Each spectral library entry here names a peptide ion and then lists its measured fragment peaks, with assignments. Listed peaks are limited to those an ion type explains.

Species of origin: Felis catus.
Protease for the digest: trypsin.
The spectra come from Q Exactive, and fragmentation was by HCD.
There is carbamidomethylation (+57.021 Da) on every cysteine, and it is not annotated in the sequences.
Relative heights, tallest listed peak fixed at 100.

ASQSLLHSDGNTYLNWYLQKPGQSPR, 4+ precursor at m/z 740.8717
[101.071, 26] (immonium Q)
[110.072, 10] (immonium H)
[131.082, 19] (a2+)
[136.076, 54] (immonium Y)
[141.066, 6] (b2-H2O+)
[159.076, 16] (b2+)
[159.092, 26] (immonium W)
[216.098, 10] (internal SQ)
[228.135, 6] (internal LN)
[242.150, 10] (internal LQ)
[249.160, 6] (internal YL-CO)
[251.150, 5] (internal LH)
[257.161, 5] (internal QK)
[269.125, 6] (b3-H2O+)
[272.172, 5] (y2+)
[273.136, 7] (internal NW-CO)
[277.155, 5] (internal YL)
[301.129, 8] (internal NW)
[350.150, 4] (internal WY)
[359.203, 5] (y3+)
[385.219, 6] (y7++)
[414.216, 5] (internal LNW)
[440.738, 5] (y8-NH3++)
[464.192, 9] (internal NWY)
[505.790, 11] (y9++)
[544.288, 4] (y5+)
[577.275, 6] (internal YLNW)
[587.324, 22] (y10++)
[597.281, 8] (b12-H2O++)
[606.285, 7] (b12++)
[641.336, 100] (y6+)
[680.361, 19] (y11++)
[728.874, 4] (y12-NH3++)
[729.371, 4] (y12-NH3++ isotope)
[769.432, 20] (y7+)
[785.413, 4] (y13-NH3++)
[787.718, 7] (y20+++)
[793.925, 27] (y13++)
[875.458, 12] (y14++)
[892.115, 6] (y23+++)
[897.490, 19] (y8+)
[1010.574, 19] (y9+)
[1110.515, 5] (b11+)
[1112.548, 8] (y19++)
[1173.635, 9] (y10+)
[1211.572, 7] (b12+)
Confidence in the match: 99%

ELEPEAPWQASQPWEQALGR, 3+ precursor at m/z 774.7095
[101.071, 12] (immonium Q)
[102.055, 18] (a1+)
[159.077, 4] (internal AS)
[159.092, 16] (immonium W)
[175.119, 10] (y1+)
[199.108, 6] (internal EP-CO)
[200.103, 4] (internal QA)
[201.087, 4] (internal EA)
[209.092, 4] (internal EP-H2O)
[215.139, 29] (a2+)
[216.099, 6] (internal SQ)
[225.123, 19] (b2-H2O+)
[227.103, 21] (internal EP)
[232.140, 17] (y2+)
[243.134, 21] (b2+)
[256.144, 17] (internal PW-CO)
[284.140, 26] (internal PW)
[298.140, 23] (internal PEA)
[315.145, 4] (internal WQ)
[345.225, 8] (y3+)
[354.166, 9] (b3-H2O+)
[372.175, 10] (b3+)
[412.198, 25] (internal PWQ)
[416.261, 9] (y4+)
[478.751, 36] (y8++)
[483.235, 14] (internal APWQ)
[544.321, 14] (y5+)
[570.271, 4] (internal PWQAS)
[581.272, 7] (internal PEAPW)
[612.278, 4] (internal PWEQA)
[669.309, 15] (b6+)
[673.365, 20] (y6+)
[698.324, 8] (internal PWQASQ)
[709.333, 9] (internal PEAPWQ)
[827.409, 5] (y14++)
[859.444, 10] (y7+)
[956.495, 100] (y8+)
[1084.559, 8] (y9+)
[1171.584, 11] (y10+)
[1242.629, 11] (y11+)
Confidence in the match: 99%

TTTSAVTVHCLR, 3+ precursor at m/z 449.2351
[110.072, 68] (immonium H)
[175.108, 99] (a2+)
[175.120, 26] (y1+)
[185.092, 38] (b2-H2O+)
[203.103, 47] (b2+)
[242.113, 53] (internal TSA-H2O)
[258.145, 9] (internal SAV)
[260.124, 37] (internal TSA)
[293.149, 54] (y4++)
[342.682, 13] (y5++)
[359.191, 8] (internal TSAV)
[393.207, 37] (y6++)
[442.741, 31] (y7++)
[478.262, 29] (y8++)
[521.778, 31] (y9++)
[572.301, 16] (y10++)
[585.293, 100] (y4+)
[684.364, 40] (y5+)
[785.407, 98] (y6+)
[884.478, 29] (y7+)
[955.505, 16] (y8+)
[1042.538, 8] (y9+)
Confidence in the match: 99%

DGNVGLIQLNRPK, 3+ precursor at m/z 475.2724
[101.071, 23] (immonium Q)
[129.102, 48] (y1-H2O+)
[143.118, 42] (internal GL-CO)
[145.061, 53] (a2+)
[147.112, 18] (y1+)
[171.113, 20] (internal GL)
[172.072, 17] (internal GN)
[173.056, 52] (b2+)
[186.123, 26] (internal NV-CO)
[214.118, 11] (internal NV)
[242.150, 31] (internal IQ)
[244.165, 24] (y2+)
[269.087, 30] (b3-H2O+)
[270.182, 16] (internal VGL)
[271.141, 10] (internal GNV)
[284.196, 15] (internal GLI)
[287.098, 61] (b3+)
[369.718, 26] (y6-NH3++)
[378.229, 27] (y6++)
[400.266, 15] (y3+)
[434.772, 56] (y7++)
[491.317, 20] (y8++)
[497.282, 9] (y4-NH3+)
[514.310, 54] (y4+)
[519.824, 88] (y9++)
[569.357, 27] (y10++)
[627.393, 89] (y5+)
[738.428, 35] (y6-NH3+)
[755.451, 100] (y6+)
[868.536, 40] (y7+)
[1038.635, 15] (y9+)
Confidence in the match: 99%

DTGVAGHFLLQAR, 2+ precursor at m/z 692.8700
[101.071, 5] (immonium Q)
[110.071, 34] (immonium H)
[120.081, 29] (immonium F)
[158.093, 5] (y1-NH3+)
[175.119, 48] (y1+)
[189.088, 13] (a2+)
[195.087, 6] (internal GH)
[199.072, 15] (b2-H2O+)
[217.082, 17] (b2+)
[246.157, 21] (y2+)
[256.093, 81] (b3-H2O+)
[258.146, 6] (internal TGV)
[274.103, 50] (b3+)
[285.134, 5] (internal HF)
[345.178, 40] (a4+)
[373.172, 25] (b4+)
[374.214, 22] (y3+)
[413.196, 5] (internal AGHF)
[442.759, 44] (y7++)
[444.209, 14] (b5+)
[471.268, 15] (y8++)
[487.300, 29] (y4+)
[506.790, 46] (y9++)
[556.323, 5] (y10++)
[584.836, 30] (y11++)
[600.379, 34] (y5+)
[610.298, 15] (a7+)
[626.343, 5] (y12-H2O++)
[635.360, 30] (y12++)
[638.292, 15] (b7+)
[683.868, 18] (precursor-H2O++)
[684.365, 21] (precursor-NH3++)
[747.450, 57] (y6+)
[884.510, 29] (y7+)
[898.430, 14] (b9+)
[941.530, 78] (y8+)
[1011.512, 5] (b10+)
[1012.568, 100] (y9+)
[1168.660, 5] (y11+)
Confidence in the match: 99%

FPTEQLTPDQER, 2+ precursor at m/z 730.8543
[101.071, 7] (immonium Q)
[120.081, 33] (immonium F)
[171.113, 12] (internal PT-CO)
[175.119, 24] (y1+)
[181.097, 9] (internal PT-H2O)
[199.108, 18] (internal PT)
[203.102, 3] (internal TE-CO)
[213.087, 3] (internal PD)
[217.134, 44] (a2+)
[231.097, 3] (internal TE)
[242.150, 3] (internal QL)
[245.128, 27] (b2+)
[258.108, 3] (internal EQ)
[304.161, 3] (y2+)
[310.139, 14] (internal PTE-H2O)
[328.149, 16] (internal PTE)
[341.147, 9] (internal PDQ)
[346.176, 15] (b3+)
[359.156, 7] (internal TEQ)
[432.220, 42] (y3+)
[447.225, 5] (a4+)
[456.208, 26] (internal PTEQ)
[475.219, 14] (b4+)
[547.246, 4] (y4+)
[569.290, 9] (internal PTEQL)
[599.788, 6] (y10-H2O++)
[603.274, 15] (b5+)
[627.270, 5] (y5-NH3+)
[644.300, 100] (y5+)
[648.311, 8] (y11-H2O++)
[657.321, 45] (y11++)
[670.343, 3] (internal PTEQLT)
[688.364, 8] (a6+)
[716.358, 6] (b6+)
[721.851, 9] (precursor-H2O++)
[722.352, 9] (precursor-H2O++ isotope)
[745.347, 79] (y6+)
[799.393, 6] (b7-H2O+)
[817.401, 6] (b7+)
[840.425, 4] (y7-H2O+)
[858.430, 49] (y7+)
[968.471, 3] (y8-H2O+)
[969.469, 12] (y8-NH3+)
[986.489, 36] (y8+)
[1097.518, 5] (y9-H2O+)
[1115.531, 29] (y9+)
[1198.567, 6] (y10-H2O+)
[1216.578, 47] (y10+)
Confidence in the match: 99%